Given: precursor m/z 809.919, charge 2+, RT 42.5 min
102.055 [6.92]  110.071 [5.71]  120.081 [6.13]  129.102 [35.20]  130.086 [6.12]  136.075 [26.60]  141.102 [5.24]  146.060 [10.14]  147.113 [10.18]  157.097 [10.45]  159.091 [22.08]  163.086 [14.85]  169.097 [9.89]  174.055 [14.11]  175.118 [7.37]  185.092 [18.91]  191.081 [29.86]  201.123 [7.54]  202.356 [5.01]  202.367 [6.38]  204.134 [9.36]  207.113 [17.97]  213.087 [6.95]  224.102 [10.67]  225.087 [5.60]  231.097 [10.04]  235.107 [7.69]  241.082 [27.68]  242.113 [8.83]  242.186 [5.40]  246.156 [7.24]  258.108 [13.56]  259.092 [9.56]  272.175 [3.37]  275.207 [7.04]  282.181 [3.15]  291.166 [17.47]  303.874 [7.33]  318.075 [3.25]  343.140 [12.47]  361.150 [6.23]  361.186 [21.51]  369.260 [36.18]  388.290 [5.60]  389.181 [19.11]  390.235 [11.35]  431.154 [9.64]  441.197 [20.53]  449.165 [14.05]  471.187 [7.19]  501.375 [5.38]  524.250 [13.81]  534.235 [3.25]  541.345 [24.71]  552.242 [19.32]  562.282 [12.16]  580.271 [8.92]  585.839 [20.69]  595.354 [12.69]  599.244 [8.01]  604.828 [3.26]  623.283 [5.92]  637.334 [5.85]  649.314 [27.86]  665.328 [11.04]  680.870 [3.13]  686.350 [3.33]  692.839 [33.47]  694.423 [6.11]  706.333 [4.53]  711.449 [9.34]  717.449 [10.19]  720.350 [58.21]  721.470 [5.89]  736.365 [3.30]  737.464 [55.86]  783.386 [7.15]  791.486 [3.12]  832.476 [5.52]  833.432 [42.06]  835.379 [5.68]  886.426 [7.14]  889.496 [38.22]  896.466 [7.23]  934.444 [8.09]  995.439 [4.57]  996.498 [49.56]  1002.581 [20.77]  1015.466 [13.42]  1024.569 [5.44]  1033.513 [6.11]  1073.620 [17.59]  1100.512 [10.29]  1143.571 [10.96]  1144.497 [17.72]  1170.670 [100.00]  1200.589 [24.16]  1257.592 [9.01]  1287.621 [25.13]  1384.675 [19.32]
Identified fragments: 147.113: y(1)+ +K; 275.207: y(2)+ +K; 388.290: y(3)+ +L; 501.375: y(4)+ +I; 717.449: y(6)+ +SE; 832.476: y(7)+ +D; 889.496: y(8)+ +G; 1002.581: y(9)+ +L; 1073.620: y(10)+ +A; 1170.670: y(11)+ +P; 585.839: y(11)++; 680.870: y(12)++ +W(+3.99); 259.092: b(2)+ +EE; 449.165: b(3)+ +W(+3.99); 129.102: y(1)-H2O+; 130.086: y(1)-NH3+; 241.082: b(2)-H2O+; 431.154: b(3)-H2O+; 599.244: b(5)-H2O+; 102.055: a(1)+; 231.097: a(2)+; 282.181: PAL internal; 159.091: imm W
Top hit: EEW(+3.99)PALGDSEILKK
Probability: 90%
Other possibilities: -
Molecular formula: C72H115N17O25 | Theoretical neutral mass: 1617.8250 Da | Bonds covered: 11 of 13 | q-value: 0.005 | Protein: Dystrophin (DMD, P11532) | Residues: 1073-1086 | Species: Homo sapiens | Neutral mass: 1617.823 Da | Residues whose order the peaks leave open: S9-E10

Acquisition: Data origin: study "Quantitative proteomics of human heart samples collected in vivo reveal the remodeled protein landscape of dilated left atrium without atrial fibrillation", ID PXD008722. The specimen is from Homo sapiens. The sample: material: right atrium biopsy; clinical group: mitral valve regurgitation; fraction: 9. Enzyme: trypsin. Mass spectrometer: Q Exactive. Fragmentation method: HCD.